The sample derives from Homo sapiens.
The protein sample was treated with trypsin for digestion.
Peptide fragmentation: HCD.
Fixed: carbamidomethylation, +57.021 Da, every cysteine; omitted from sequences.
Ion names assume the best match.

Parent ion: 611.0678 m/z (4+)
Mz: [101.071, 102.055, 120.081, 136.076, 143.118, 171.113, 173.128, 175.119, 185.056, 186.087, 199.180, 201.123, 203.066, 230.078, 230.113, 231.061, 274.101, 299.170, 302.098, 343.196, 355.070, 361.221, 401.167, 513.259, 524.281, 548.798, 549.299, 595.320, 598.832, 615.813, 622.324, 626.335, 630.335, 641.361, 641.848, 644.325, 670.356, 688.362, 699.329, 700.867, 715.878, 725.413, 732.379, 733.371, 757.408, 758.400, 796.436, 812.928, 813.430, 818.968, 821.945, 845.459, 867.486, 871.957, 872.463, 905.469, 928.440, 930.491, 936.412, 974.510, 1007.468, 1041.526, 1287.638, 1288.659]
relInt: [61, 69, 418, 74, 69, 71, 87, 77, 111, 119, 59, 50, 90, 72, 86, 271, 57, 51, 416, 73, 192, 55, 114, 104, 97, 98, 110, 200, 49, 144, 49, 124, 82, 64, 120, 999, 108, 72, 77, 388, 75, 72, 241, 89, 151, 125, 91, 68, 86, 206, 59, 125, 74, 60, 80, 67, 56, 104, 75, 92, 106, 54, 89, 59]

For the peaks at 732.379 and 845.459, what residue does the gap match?
The step is 113.080; leucine or isoleucine (L/I) has residue mass 113.084 and matches it.

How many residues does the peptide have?
23 residues.

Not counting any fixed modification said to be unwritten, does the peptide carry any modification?
Modifications to report: none.

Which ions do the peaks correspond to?
imm(Q) 101.07, imm(E) 102.06, imm(Y) 136.08, internal-AV-CO 143.12, internal-AV 171.11, y1 175.12, internal-AN 186.09, a2 203.07, internal-TQ 230.11, b2 231.06, a3 274.10, internal-ANL 299.17, b3 302.10, internal-LTQ 343.20, y3 361.22, b4 401.17, y4 524.28, y5 595.32, y11 2+ 615.81, y12 2+ 644.33, b7 699.33, y13 2+ 700.87, y6 732.38, y14 2+ 757.41, y15-NH3 2+ 812.93, y15-NH3 2+ 13C 813.43, y7 845.46, y16 2+ 871.96, y16 2+ 13C 872.46, b9 928.44, y8 974.51, b10 1041.53, y12 1287.64

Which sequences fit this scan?
DDAVANLTQLIGGAQELHAYSVR [99%]

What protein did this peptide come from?
AP-1 complex subunit gamma-like 2 (AP1G2, O75843), residues 436 to 458.

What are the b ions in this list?
b2, b3, b4, b7, b9 and b10.

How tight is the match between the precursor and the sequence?
The theoretical value, m/z 611.0659, yields a relative error of +3.0 ppm.